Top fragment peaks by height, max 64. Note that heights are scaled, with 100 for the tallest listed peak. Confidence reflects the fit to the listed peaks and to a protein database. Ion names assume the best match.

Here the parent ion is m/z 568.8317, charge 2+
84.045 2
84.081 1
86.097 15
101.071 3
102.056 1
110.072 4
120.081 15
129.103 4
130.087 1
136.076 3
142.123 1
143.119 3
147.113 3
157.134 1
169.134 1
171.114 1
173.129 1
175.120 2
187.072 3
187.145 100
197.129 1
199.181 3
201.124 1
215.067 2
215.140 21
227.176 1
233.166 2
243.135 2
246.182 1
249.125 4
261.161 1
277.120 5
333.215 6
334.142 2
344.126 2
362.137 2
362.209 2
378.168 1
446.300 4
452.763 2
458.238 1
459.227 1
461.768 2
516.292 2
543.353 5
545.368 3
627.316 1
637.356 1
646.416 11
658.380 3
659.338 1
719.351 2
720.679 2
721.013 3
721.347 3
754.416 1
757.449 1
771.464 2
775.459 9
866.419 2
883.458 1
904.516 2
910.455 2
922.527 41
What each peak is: [(84.045, "Imm-E-H2O"), (84.081, "Imm-K-NH3"), (86.097, "Imm-L/I"), (102.056, "Imm-E"), (120.081, "Imm-F"), (129.103, "y1-H2O"), (130.087, "y1-NH3"), (147.113, "y1"), (173.129, "TV-CO internal"), (187.145, "a2"), (197.129, "b2-H2O"), (201.124, "TV internal"), (215.140, "b2"), (233.166, "IF-CO internal"), (246.182, "y2"), (249.125, "FE-CO internal"), (261.161, "IF internal"), (277.120, "FE internal"), (333.215, "y3"), (362.209, "b3"), (378.168, "FET internal"), (446.300, "y4"), (452.763, "y8-H2O++"), (461.768, "y8++"), (545.368, "y5"), (646.416, "y6"), (757.449, "y7-H2O"), (775.459, "y7"), (904.516, "y8-H2O"), (922.527, "y8")]
Candidate sequences:
#1 TIFETVLSVK (0.99)
PTMs: none; Error: -0.0 ppm; Intensity explained: 79%; Cleavages seen: 8 of 9; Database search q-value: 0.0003

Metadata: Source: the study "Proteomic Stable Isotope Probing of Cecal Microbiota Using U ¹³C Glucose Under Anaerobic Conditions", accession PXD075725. The sample: organism: mouse cecal microbiota; treatment: 100% U-13C glucose labelling; medium: deoxygenated M9 medium with 0.3 g/L sodium thioglycolate; setting: anaerobic incubation. Cleaved with trypsin. The instrument was Orbitrap Fusion Lumos, and the fragmentation method was HCD.